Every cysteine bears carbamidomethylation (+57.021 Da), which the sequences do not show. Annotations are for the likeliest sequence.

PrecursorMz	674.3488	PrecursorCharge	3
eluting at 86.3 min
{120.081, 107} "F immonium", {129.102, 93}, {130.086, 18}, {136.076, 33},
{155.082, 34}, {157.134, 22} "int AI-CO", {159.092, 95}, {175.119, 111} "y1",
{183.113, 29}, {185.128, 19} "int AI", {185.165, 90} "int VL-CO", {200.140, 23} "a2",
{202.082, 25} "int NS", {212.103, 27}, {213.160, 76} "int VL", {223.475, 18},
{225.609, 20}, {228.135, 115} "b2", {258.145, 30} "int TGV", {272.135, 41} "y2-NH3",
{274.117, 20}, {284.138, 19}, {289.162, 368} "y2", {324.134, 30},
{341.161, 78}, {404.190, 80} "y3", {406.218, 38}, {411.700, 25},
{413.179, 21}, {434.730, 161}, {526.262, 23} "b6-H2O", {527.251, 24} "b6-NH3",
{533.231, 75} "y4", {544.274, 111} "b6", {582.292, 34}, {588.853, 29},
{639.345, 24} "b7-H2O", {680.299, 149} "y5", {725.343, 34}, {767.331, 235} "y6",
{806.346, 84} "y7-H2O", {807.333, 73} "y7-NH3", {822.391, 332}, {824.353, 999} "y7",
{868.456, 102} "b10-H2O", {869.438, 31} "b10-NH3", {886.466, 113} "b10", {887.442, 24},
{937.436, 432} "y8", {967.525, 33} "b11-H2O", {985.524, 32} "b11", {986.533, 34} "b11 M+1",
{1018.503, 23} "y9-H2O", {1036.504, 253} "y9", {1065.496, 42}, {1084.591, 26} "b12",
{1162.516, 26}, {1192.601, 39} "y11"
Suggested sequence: INSASAIATGVVLGSFEDNR
Confidence: confident
Intensity explained: 76%
Bond coverage: 13 of 19
Order not fixed by the main ion series: I1-N2, S3-A6, I7-T9

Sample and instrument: The sample was taken from Solanum lycopersicum. Conditions of this sample: strain: Micro-Tom; material: stamens from 10 mm floral buds. The protease used was trypsin. The measurements were made on Q Exactive.